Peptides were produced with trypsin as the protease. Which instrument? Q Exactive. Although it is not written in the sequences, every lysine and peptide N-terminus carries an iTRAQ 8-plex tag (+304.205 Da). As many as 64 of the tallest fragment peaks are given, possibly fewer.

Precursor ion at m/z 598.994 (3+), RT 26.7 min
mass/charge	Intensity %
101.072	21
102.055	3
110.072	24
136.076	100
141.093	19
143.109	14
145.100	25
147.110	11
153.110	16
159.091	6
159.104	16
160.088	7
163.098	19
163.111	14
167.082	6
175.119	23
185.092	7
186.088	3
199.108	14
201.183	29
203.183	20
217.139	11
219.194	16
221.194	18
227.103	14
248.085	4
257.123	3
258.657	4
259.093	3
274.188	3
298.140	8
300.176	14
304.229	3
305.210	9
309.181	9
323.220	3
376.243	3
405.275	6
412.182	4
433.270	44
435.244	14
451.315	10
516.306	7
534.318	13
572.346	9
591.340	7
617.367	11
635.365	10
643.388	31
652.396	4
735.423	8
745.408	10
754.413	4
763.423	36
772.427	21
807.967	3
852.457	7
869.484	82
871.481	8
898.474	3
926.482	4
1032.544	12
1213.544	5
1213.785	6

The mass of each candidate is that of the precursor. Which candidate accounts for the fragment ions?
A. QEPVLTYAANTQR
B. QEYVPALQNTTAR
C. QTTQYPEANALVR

Final answer: C, QTTQYPEANALVR.

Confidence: confident, 99%
Assignments: immonium Q at 101.072; immonium E at 102.055; immonium Y at 136.076; y1 at 175.119; AN internal at 186.088; PE-CO internal at 199.108; PE internal at 227.103; ANA internal at 257.123; y2 at 274.188; PEA internal at 298.140; tag ion at 305.210; a1 at 405.275; PEAN internal at 412.182; b1 at 433.270; y8++ at 435.244; b2-H2O at 516.306; b2 at 534.318; y5 at 572.346; b3 at 635.365; y6 at 643.388; a4 at 735.423; b4-H2O at 745.408; y7-H2O at 754.413; b4 at 763.423; y7 at 772.427; y8-NH3 at 852.457; y8 at 869.484; b5 at 926.482; y9 at 1032.544